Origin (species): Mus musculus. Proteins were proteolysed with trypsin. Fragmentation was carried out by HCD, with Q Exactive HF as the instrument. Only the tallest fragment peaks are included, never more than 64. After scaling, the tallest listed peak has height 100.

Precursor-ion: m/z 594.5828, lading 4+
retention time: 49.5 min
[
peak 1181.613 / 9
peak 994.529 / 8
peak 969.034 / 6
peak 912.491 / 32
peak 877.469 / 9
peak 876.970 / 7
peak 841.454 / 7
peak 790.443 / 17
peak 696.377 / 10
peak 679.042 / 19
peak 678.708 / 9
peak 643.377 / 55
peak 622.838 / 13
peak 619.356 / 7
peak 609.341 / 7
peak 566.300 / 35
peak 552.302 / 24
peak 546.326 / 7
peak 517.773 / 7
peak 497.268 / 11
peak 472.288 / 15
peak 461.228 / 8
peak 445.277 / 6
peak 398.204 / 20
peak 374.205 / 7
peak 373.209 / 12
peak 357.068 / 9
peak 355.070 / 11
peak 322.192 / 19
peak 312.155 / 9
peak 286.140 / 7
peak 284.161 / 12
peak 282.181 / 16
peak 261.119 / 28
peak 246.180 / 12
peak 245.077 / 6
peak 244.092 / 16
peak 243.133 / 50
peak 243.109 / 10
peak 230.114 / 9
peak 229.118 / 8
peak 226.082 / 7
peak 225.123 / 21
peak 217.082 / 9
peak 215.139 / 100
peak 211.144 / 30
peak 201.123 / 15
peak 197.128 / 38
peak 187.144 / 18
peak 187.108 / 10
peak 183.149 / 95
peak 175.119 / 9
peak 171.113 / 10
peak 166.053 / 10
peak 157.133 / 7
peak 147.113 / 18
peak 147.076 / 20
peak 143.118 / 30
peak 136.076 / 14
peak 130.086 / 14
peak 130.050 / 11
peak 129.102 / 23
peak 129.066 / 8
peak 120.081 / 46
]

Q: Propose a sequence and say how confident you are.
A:
1) ELVPIAAQLDREHLFPTAQVK: 0.99

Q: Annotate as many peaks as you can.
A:
120.08,Imm-F
129.10,y1-H2O
130.09,y1-NH3
147.11,y1
215.14,a2
225.12,b2-H2O
243.13,b2
246.18,y2
282.18,internal PIA
322.19,y6^2+
398.20,internal PTAQ
445.28,y4
497.27,internal PTAQV
546.33,y5
643.38,y6
678.71,y18^3+
679.04,y18^3+ 13C
790.44,y7
841.45,y14^2+
876.97,y15^2+
877.47,y15^2+ 13C
912.49,y16^2+
969.03,y17^2+

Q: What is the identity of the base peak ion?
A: The peak at m/z 215.139 is a2: the first 2 residues (EL), charge 1+, minus CO.

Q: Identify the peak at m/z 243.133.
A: What appears at m/z 243.133 is b2, namely the first 2 residues (EL), charge 1+.

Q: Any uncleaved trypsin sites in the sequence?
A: Count: 1. Location: after R11.